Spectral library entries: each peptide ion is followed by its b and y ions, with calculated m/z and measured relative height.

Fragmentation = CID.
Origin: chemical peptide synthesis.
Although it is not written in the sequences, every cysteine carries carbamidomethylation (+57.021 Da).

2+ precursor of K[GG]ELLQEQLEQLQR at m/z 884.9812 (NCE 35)
303.178 (rel. 130) <y2>
372.188 (rel. 180) <b2>
416.262 (rel. 250) <y3>
428.232 (rel. 30) <b6++>
485.272 (rel. 300) <b3>
544.320 (rel. 559) <y4>
598.356 (rel. 370) <b4>
613.325 (rel. 30) <b9++>
673.363 (rel. 689) <y5>
699.391 (rel. 20) <y11++>
726.414 (rel. 310) <b5>
786.447 (rel. 490) <y6>
855.457 (rel. 250) <b6>
914.505 (rel. 480) <y7>
983.516 (rel. 200) <b7>
1043.548 (rel. 899) <y8>
1096.600 (rel. 310) <b8>
1171.607 (rel. 999) <y9>
1225.642 (rel. 300) <b9>
1284.691 (rel. 639) <y10>
1353.701 (rel. 180) <b10>
1397.775 (rel. 599) <y11>
1466.785 (rel. 170) <b11>
1526.817 (rel. 50) <y12>
1594.844 (rel. 180) <b12>

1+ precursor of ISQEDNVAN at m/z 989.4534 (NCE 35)
329.182 (rel. 20) <b3>
417.209 (rel. 10) <y4>
458.225 (rel. 50) <b4>
573.251 (rel. 110) <b5>
661.279 (rel. 50) <y6>
687.294 (rel. 100) <b6>
786.363 (rel. 999) <b7>
789.337 (rel. 70) <y7>
857.400 (rel. 500) <b8>

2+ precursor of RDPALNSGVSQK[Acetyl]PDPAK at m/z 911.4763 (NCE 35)
272.135 (rel. 100) <b2>
315.203 (rel. 290) <y3>
430.230 (rel. 20) <y4>
440.225 (rel. 20) <b4>
527.282 (rel. 120) <y5>
553.309 (rel. 60) <b5>
648.339 (rel. 30) <b12++>
667.352 (rel. 80) <b6>
697.388 (rel. 70) <y6>
754.384 (rel. 30) <b7>
775.912 (rel. 20) <y15++>
802.905 (rel. 20) <b15++>
811.406 (rel. 30) <b8>
838.424 (rel. 50) <b16++>
997.506 (rel. 70) <b10>
1068.568 (rel. 30) <y10>
1125.565 (rel. 90) <b11>
1155.600 (rel. 60) <y11>
1269.643 (rel. 60) <y12>
1295.670 (rel. 450) <b12>
1507.750 (rel. 999) <b14>
1550.817 (rel. 320) <y15>
1675.840 (rel. 20) <b16>

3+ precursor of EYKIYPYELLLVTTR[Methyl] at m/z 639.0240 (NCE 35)
189.135 (rel. 30) <y1>
290.182 (rel. 200) <y2>
302.195 (rel. 10) <y5++>
358.737 (rel. 20) <y6++>
391.230 (rel. 490) <y3>
415.279 (rel. 20) <y7++>
421.208 (rel. 20) <b3>
490.298 (rel. 859) <y4>
534.292 (rel. 20) <b4>
543.761 (rel. 40) <b8++>
561.332 (rel. 10) <y9++>
600.303 (rel. 200) <b9++>
603.382 (rel. 619) <y5>
609.858 (rel. 20) <y10++>
656.845 (rel. 569) <b10++>
697.356 (rel. 80) <b5>
713.387 (rel. 999) <b11++>
716.466 (rel. 110) <y6>
762.921 (rel. 679) <b12++>
813.445 (rel. 519) <b13++>
829.551 (rel. 40) <y7>
863.969 (rel. 80) <b14++>
893.511 (rel. 10) <y14++>
957.472 (rel. 10) <b7>
958.593 (rel. 20) <y8>
1086.514 (rel. 40) <b8>
1199.598 (rel. 60) <b9>
1312.682 (rel. 40) <b10>

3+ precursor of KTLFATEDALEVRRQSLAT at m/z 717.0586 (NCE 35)
465.778 (rel. 60) <y8++>
561.340 (rel. 10) <b5>
622.359 (rel. 250) <y11++>
662.387 (rel. 10) <b6>
675.378 (rel. 10) <y6>
679.873 (rel. 30) <y12++>
744.394 (rel. 40) <y13++>
794.918 (rel. 150) <y14++>
830.437 (rel. 300) <y15++>
831.480 (rel. 80) <y7>
903.971 (rel. 460) <y16++>
906.457 (rel. 50) <b8>
930.548 (rel. 10) <y8>
960.513 (rel. 699) <y17++>
980.037 (rel. 20) <b17++>
1011.037 (rel. 999) <y18++>

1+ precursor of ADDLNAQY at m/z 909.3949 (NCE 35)
302.098 (rel. 32) <b3>
310.140 (rel. 32) <y2>
381.177 (rel. 21) <y3>
415.182 (rel. 42) <b4>
495.220 (rel. 74) <y4>
529.225 (rel. 213) <b5>
600.262 (rel. 627) <b6>
608.304 (rel. 32) <y5>
723.331 (rel. 42) <y6>
728.321 (rel. 999) <b7>

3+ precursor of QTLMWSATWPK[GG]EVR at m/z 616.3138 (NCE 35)
230.114 (rel. 20) <b2>
274.187 (rel. 140) <y2>
343.198 (rel. 40) <b3>
371.714 (rel. 829) <y5++>
403.230 (rel. 50) <y3>
464.754 (rel. 500) <y6++>
474.238 (rel. 30) <b4>
515.277 (rel. 150) <y7++>
550.796 (rel. 140) <y8++>
594.312 (rel. 639) <y9++>
645.368 (rel. 90) <y4>
660.317 (rel. 30) <b5>
687.352 (rel. 999) <y10++>
742.421 (rel. 869) <y5>
747.349 (rel. 20) <b6>
752.872 (rel. 240) <y11++>
787.377 (rel. 40) <b12++>
809.414 (rel. 190) <y12++>
818.387 (rel. 50) <b7>
859.938 (rel. 40) <y13++>
919.434 (rel. 50) <b8>
928.500 (rel. 80) <y6>
1029.548 (rel. 40) <y7>
1100.585 (rel. 20) <y8>
1105.514 (rel. 10) <b9>